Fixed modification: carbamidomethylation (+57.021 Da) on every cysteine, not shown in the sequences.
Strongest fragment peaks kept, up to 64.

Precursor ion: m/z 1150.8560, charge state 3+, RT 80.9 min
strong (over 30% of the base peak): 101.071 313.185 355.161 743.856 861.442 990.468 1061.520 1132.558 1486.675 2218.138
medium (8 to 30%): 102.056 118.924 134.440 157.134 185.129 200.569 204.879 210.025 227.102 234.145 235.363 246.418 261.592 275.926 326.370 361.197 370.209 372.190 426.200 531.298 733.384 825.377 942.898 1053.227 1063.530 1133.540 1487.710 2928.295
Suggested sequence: ALQLQGCTTCHVDGMEYPEQAAEGAAMAVWR, 90%
Elemental formula: C145H224N42O48S4
Mass error: +5.8 ppm
Bonds covered: 11 of 30
Protein's organism: Drosophila melanogaster
Fragment ions: imm Q 101.071, imm E 102.056, a2 157.134, b2 185.129, PE internal 227.102, b3 313.185, PEQ internal 355.161, y2 361.197, QLQ internal 370.209, y4 531.298, y6 733.384, y14++ 743.856, y15++ 825.377, y8 861.442, y9 990.468, y10 1061.520, y11 1132.558

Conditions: The sample was prepared from Drosophila melanogaster. Proteins were subjected to digestion with trypsin. The instrument used was Q Exactive.